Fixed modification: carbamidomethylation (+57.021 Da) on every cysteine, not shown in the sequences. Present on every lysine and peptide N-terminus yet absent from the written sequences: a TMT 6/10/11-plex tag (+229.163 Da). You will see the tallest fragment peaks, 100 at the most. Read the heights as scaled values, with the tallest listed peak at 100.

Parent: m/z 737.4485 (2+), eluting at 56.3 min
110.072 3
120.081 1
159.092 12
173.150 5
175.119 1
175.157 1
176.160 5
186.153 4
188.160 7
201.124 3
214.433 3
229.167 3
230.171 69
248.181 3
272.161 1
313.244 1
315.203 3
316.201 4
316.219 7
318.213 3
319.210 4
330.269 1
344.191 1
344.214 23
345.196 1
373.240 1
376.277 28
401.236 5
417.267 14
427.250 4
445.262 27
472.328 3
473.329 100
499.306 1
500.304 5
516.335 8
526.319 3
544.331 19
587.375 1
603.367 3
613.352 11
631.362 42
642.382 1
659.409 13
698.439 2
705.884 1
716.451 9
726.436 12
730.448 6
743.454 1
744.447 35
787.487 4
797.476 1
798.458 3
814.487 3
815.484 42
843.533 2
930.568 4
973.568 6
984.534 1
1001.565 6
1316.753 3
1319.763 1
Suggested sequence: NTVSLAWPK, 0.99
Modified residues: only the fixed ones; Molecular formula: C63[13C]8H114N14[15N]2O17; Calculated monoisotopic mass: 1472.8757 Da; Precursor mass error: +4.6 ppm; Matched intensity: 86%; Order not shown by the fragments: none
Assigned peaks: 159.092 -> Imm-W; 201.124 -> int TV; 230.171 -> tag ion; 272.161 -> int SLA; 316.219 -> a1; 344.214 -> b1; 376.277 -> y1; 417.267 -> a2; 427.250 -> b2-18; 445.262 -> b2; 473.329 -> y2; 516.335 -> a3; 526.319 -> b3-18; 544.331 -> b3; 603.367 -> a4; 613.352 -> b4-18; 631.362 -> b4; 642.382 -> y3-17; 659.409 -> y3; 716.451 -> a5; 726.436 -> b5-18; 730.448 -> y4; 744.447 -> b5; 787.487 -> a6; 797.476 -> b6-18; 798.458 -> b6-17; 815.484 -> b6; 843.533 -> y5; 930.568 -> y6; 973.568 -> a7; 984.534 -> b7-17; 1001.565 -> b7

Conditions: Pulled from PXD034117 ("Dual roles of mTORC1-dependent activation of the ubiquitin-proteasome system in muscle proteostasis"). The material is from Mus musculus. Sample details: material: skeletal muscle. Protein digestion was performed with trypsin. Spectra were acquired on Q Exactive HF.